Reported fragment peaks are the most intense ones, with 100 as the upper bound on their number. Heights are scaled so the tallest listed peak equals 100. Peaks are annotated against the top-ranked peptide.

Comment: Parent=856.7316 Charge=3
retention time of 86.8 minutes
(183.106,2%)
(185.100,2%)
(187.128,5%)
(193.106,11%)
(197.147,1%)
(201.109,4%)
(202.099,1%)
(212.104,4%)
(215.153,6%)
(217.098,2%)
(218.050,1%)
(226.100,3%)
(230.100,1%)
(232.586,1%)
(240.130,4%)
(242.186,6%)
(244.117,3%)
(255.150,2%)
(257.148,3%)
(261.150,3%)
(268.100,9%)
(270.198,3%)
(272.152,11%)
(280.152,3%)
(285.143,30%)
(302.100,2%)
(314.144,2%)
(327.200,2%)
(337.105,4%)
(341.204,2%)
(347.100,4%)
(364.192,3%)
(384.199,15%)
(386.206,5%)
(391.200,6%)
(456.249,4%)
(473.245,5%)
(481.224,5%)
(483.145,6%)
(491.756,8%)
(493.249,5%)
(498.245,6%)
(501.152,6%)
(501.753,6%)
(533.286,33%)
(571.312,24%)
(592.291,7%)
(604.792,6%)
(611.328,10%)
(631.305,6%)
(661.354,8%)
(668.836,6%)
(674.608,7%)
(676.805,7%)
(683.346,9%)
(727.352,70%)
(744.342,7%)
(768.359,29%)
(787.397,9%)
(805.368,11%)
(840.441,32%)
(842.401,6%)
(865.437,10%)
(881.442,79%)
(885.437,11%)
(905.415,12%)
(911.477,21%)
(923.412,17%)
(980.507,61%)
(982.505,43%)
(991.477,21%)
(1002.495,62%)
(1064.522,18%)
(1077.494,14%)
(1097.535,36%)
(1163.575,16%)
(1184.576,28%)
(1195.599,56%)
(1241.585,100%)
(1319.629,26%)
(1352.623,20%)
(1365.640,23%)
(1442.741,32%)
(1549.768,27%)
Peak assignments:
mz,ion
386.206,y(3) +NPR
533.286,y(4) +F
727.352,y(5) +H(cam)
364.192,y(5)++
840.441,y(6) +L
911.477,y(7) +A
456.249,y(7)++
982.505,y(8) +A
491.756,y(8)++
1097.535,y(9) +D
1184.576,y(10) +S
1241.585,y(11) +G
384.199,b(3) +FHV
498.245,b(4) +N
611.328,b(5) +L
255.150,y(2)-NH3
185.100,y(3)-NH3++
1352.623,y(12)-NH3
676.805,y(12)-NH3++
805.368,y(14)-H2O++
481.224,b(4)-NH3
327.200,internal-VNL
347.100,internal-C(cam)GE
Peptide: FHVNLLC(cam)GEEQGSDAALH(cam)FNPR (very likely)
Modifications: carbamidomethylation on C7 and carbamidomethylation on H18
Mass error: -9.6 ppm
Intensity explained: 38%
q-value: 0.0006
Protein match: Galectin-7 (LGALS7, P47929)
Protein positions: 33-54
Order not shown by the fragments: F1-V3, L6-Q11, N20-R22

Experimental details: Sample origin: Homo sapiens. Proteins were proteolysed with trypsin. Measured on LTQ Orbitrap.